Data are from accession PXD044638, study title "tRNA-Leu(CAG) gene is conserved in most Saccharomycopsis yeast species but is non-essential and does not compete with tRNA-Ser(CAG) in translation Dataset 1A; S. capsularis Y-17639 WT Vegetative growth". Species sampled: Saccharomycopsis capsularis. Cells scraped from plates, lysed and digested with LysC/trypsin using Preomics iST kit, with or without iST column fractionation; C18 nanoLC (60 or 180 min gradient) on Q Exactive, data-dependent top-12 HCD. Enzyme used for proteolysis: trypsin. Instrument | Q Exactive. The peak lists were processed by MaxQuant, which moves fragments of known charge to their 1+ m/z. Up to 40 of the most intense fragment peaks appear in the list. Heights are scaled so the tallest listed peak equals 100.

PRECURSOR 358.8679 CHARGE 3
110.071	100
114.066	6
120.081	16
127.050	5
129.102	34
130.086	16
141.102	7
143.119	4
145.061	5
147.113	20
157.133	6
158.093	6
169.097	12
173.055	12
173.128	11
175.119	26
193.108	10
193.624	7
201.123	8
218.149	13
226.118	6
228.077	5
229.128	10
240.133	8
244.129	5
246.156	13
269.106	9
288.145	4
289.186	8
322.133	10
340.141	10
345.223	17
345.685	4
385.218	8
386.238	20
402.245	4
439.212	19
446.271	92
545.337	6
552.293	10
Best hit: HMAVLHPAAK [99%]
Theoretical neutral mass: 1073.5804 Da; Bond coverage: 8 of 9; Source protein: T-complex protein 1 subunit delta (DASC09_012760, A0AAV5QGW1)
Assignments:
- 110.071: imm H
- 129.102: y1-H2O
- 130.086: y1-NH3
- 141.102: PA-CO internal
- 147.113: y1
- 169.097: PA internal
- 193.624: y4(2+)
- 201.123: y2-NH3
- 218.149: y2
- 240.133: PAA internal
- 269.106: b2
- 289.186: y3
- 322.133: b3-H2O
- 340.141: b3
- 386.238: y4
- 439.212: b4
- 552.293: b5